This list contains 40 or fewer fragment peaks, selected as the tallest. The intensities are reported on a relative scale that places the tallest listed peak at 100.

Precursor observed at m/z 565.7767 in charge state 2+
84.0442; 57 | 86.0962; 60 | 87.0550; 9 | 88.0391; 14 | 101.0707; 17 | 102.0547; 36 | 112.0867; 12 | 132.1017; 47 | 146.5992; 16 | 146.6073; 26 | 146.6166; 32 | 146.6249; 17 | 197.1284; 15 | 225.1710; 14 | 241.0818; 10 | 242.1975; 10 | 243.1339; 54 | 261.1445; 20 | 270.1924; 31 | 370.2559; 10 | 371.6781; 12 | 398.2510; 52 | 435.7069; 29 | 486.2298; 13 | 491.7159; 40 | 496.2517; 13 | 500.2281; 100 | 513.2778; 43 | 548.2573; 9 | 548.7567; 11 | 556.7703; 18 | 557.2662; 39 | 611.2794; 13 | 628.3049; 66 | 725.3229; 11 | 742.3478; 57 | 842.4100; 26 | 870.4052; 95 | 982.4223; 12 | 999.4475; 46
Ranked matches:
1) RLQDDNQEL	99%
PTMs: none
Theoretical neutral mass: 1129.5364 Da
Matched intensity: 87%
Bonds covered: 7 of 8
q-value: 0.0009
From protein: Coiled-coil domain-containing protein 85C (CCDC85C, A6NKD9)
Observed mass: 1129.539 Da
Order taken from the database: R1-L2
Annotation: 84.04 = Imm-E-H2O, 86.10 = Imm-L/I, 87.06 = Imm-N, 88.04 = Imm-D, 101.07 = Imm-Q, 102.05 = Imm-E, 112.09 = Imm-R-NH3, 132.10 = y1, 242.20 = a2, 243.13 = y2-H2O, 261.14 = y2, 270.19 = b2, 370.26 = a3, 371.68 = b6^2, 398.25 = b3, 435.71 = b7^2, 491.72 = b8-NH3^2, 496.25 = b4-NH3, 500.23 = b8^2, 513.28 = b4, 556.77 = prec-H2O^2, 557.27 = prec-NH3^2, 611.28 = b5-NH3, 628.30 = b5, 725.32 = b6-NH3, 742.35 = b6, 842.41 = a7, 870.41 = b7, 982.42 = b8-NH3, 999.45 = b8

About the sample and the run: The biological material was derived from Homo sapiens. Experimental condition: run type: fraction series; strain: SK-N-MC expressing HLA-A*02:01; material: cells; health: Ewing sarcoma; treatment: interferon gamma; dose: 100 IU/mL; time: 24 h; extract: HLA class I peptides (bb7.2 immunoprecipitation); fraction: 1. No protease was used to prepare these peptides. Instrument and fragmentation method: Orbitrap Fusion, HCD.